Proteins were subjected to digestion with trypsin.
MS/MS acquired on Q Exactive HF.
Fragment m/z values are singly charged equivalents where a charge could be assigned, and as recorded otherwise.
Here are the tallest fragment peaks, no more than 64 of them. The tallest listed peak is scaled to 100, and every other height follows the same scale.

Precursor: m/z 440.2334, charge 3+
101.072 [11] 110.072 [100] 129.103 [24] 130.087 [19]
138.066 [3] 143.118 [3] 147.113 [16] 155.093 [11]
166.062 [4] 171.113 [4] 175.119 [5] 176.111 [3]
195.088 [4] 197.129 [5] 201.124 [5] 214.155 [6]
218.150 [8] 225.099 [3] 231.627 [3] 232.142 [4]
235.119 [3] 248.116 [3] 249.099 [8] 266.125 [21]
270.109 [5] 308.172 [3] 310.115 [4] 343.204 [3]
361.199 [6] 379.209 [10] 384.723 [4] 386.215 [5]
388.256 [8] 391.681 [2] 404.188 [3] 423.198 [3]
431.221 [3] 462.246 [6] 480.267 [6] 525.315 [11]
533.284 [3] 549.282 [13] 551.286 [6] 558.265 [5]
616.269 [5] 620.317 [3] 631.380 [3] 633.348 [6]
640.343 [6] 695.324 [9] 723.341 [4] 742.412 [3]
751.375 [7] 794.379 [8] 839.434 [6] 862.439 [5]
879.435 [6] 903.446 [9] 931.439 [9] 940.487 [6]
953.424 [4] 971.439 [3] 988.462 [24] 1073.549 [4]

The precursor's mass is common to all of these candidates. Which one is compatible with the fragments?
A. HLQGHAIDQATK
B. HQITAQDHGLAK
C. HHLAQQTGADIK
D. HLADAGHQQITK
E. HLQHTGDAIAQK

The answer is B. The number of matched b and y ions is 3 for A, 12 for B, 2 for C, 1 for D and 3 for E.

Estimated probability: 99%
Identified fragments: 101.072 = Q immonium | 110.072 = H immonium | 129.103 = y1-H2O | 130.087 = y1-NH3 | 143.118 = GL-CO internal | 147.113 = y1 | 171.113 = GL internal | 195.088 = HG internal | 201.124 = y2-NH3 | 218.150 = y2 | 231.627 = b4-H2O++ | 248.116 = b2-H2O | 249.099 = b2-NH3 | 266.125 = b2 | 308.172 = HGL internal | 310.115 = DHG internal | 361.199 = b3-H2O | 379.209 = b3 | 388.256 = y4 | 423.198 = DHGL internal | 462.246 = b4-H2O | 525.315 = y5 | 533.284 = b5-H2O | 640.343 = y6 | 751.375 = y7-NH3 | 794.379 = b7 | 839.434 = y8 | 903.446 = a8 | 931.439 = b8 | 940.487 = y9 | 971.439 = b9-NH3 | 988.462 = b9